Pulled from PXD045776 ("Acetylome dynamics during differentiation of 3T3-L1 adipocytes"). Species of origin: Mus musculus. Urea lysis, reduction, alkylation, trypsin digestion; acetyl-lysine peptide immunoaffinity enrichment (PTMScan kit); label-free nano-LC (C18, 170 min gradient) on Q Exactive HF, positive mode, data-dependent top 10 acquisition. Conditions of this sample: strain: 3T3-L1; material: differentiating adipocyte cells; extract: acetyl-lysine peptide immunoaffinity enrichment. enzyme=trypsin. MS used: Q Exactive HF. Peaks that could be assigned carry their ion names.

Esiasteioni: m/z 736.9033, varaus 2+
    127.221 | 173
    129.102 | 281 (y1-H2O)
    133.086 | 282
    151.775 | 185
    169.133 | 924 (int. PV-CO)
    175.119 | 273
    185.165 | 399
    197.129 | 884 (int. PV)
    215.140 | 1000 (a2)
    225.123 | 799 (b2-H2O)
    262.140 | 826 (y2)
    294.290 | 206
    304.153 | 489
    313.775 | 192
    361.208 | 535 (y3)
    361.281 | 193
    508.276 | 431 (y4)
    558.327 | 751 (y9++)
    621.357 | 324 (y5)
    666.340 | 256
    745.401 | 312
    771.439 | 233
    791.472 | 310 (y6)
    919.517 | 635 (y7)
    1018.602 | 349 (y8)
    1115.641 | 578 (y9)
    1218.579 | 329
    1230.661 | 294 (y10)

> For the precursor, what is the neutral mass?
Applying (m/z − 1.00728) × 2 yields 1471.792 Da.

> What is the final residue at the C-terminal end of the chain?
Lysine, i.e. K.

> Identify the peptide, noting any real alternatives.
* ELDPVQK(ac)LFVDK: near certain, 99%